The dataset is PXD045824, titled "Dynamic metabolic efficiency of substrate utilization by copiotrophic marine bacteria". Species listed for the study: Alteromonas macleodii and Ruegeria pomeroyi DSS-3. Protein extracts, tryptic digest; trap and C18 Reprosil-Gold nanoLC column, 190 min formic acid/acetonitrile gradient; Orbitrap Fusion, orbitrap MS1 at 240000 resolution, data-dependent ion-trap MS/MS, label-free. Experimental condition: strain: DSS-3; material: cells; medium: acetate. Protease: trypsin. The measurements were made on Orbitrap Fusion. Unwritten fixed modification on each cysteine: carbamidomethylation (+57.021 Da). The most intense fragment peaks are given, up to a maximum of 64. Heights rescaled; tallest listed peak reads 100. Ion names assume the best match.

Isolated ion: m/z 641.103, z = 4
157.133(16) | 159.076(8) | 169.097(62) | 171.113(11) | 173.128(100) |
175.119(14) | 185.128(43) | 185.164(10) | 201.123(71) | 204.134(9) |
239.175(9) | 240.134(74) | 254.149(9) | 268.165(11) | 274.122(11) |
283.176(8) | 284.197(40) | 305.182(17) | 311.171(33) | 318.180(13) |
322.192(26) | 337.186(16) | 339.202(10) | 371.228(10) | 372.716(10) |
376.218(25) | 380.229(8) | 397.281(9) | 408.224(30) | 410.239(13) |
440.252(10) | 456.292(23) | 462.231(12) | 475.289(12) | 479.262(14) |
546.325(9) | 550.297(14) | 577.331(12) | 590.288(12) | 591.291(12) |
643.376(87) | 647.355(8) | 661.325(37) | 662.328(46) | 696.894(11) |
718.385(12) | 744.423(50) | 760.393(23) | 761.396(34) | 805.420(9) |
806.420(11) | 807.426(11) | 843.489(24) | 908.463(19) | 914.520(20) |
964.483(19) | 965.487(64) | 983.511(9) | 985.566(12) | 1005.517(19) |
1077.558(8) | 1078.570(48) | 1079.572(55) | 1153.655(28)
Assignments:
204.13,y2 +GK
305.18,y3 +T
376.22,y4 +A
475.29,y5 +V
546.33,y6 +A
643.38,y7 +P
322.19,y7^2
744.42,y8 +T
372.72,y8^2
843.49,y9 +V
985.57,y11 +AA
1153.66,y13 +PA
577.33,y13^2
696.89,y16^2 +PAA
185.13,b2 +LA
284.20,b3 +V
397.28,b4 +I
983.51,b12-H2O
157.13,a2
240.13,internal-APA
268.17,internal-PAV
311.17,internal-APAA
337.19,internal-PAPA
339.20,internal-PAVA
371.23,internal-AVIS
408.22,internal-PAPAA
410.24,internal-PAAAV
440.25,internal-PAVAT
479.26,internal-PAAPAA
Peptide matches:
  LAVISGSASGASPAPAAPAAAVTPAVATGK (secure)
PTMs: none
Share of listed intensity explained: 44%
Backbone bonds with an ion: 14 of 29
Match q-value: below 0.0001
Source protein: Dihydrolipoyllysine-residue succinyltransferase component of 2-oxoglutarate dehydrogenase complex (sucB, Q5LXC8)
Residues: 172-201
Organism: Ruegeria pomeroyi
Order not shown by the fragments: L1-A2, S5-A14, P15-A17, P18-A19, G29-K30